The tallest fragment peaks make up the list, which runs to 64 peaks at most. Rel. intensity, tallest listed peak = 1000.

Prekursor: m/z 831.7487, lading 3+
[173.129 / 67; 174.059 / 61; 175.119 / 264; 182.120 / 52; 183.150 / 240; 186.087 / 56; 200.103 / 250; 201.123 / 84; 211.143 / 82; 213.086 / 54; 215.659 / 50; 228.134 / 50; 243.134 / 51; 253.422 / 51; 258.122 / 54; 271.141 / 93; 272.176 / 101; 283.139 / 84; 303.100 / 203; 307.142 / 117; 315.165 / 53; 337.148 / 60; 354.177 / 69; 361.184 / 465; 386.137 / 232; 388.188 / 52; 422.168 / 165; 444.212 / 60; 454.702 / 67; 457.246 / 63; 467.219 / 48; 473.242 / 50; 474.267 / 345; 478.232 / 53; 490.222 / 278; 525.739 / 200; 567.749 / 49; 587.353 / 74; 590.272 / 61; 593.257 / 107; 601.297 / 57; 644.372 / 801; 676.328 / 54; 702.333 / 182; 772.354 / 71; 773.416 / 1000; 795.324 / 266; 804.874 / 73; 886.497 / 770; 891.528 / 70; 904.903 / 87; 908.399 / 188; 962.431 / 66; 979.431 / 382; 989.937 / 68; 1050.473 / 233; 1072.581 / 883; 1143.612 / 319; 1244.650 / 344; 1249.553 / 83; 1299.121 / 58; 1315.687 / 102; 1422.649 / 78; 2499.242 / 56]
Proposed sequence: DAKYDSDLAAQATAWIEGILGER [99%]
Modified residues: none; Chemical formula: C109H169N29O38; Intensity explained: 73%; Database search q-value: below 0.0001; Organism: Nematostella vectensis; Precursor neutral mass: 2492.224 Da; Stretches of unproven order: D1-K3, S6-D7, G21-E22
Peak identities:
[173.129 / 67 [?]; 174.059 / 61 [?]; 175.119 / 264 [y1+]; 182.120 / 52 [?]; 183.150 / 240 [?]; 186.087 / 56 [?]; 200.103 / 250 [internal AQ]; 201.123 / 84 [?]; 211.143 / 82 [?]; 213.086 / 54 [?]; 215.659 / 50 [?]; 228.134 / 50 [?]; 243.134 / 51 [internal IE]; 253.422 / 51 [?]; 258.122 / 54 [internal AW]; 271.141 / 93 [internal AAQ]; 272.176 / 101 [?]; 283.139 / 84 [?]; 303.100 / 203 [?]; 307.142 / 117 [?]; 315.165 / 53 [b3+]; 337.148 / 60 [?]; 354.177 / 69 [?]; 361.184 / 465 [y3+]; 386.137 / 232 [?]; 388.188 / 52 [?]; 422.168 / 165 [?]; 444.212 / 60 [?]; 454.702 / 67 [b8++]; 457.246 / 63 [y4-NH3+]; 467.219 / 48 [?]; 473.242 / 50 [?]; 474.267 / 345 [y4+]; 478.232 / 53 [b4+]; 490.222 / 278 [b9++]; 525.739 / 200 [b10++]; 567.749 / 49 [?]; 587.353 / 74 [y5+]; 590.272 / 61 [?]; 593.257 / 107 [b5+]; 601.297 / 57 [?]; 644.372 / 801 [y6+]; 676.328 / 54 [?]; 702.333 / 182 [b14-H2O++]; 772.354 / 71 [?]; 773.416 / 1000 [y7+]; 795.324 / 266 [b7+]; 804.874 / 73 [?]; 886.497 / 770 [y8+]; 891.528 / 70 [?]; 904.903 / 87 [?]; 908.399 / 188 [b8+]; 962.431 / 66 [?]; 979.431 / 382 [b9+]; 989.937 / 68 [?]; 1050.473 / 233 [b10+]; 1072.581 / 883 [y9+]; 1143.612 / 319 [y10+]; 1244.650 / 344 [y11+]; 1249.553 / 83 [b12+]; 1299.121 / 58 [?]; 1315.687 / 102 [y12+]; 1422.649 / 78 [?]; 2499.242 / 56 [?]]

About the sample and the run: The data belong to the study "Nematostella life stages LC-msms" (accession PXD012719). This one is from Nematostella vectensis. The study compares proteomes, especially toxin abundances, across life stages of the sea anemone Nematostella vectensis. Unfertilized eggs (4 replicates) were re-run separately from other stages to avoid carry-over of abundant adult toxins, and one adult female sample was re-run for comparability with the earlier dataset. Protease: trypsin. For these measurements the instrument was Q Exactive and fragmentation was done by HCD.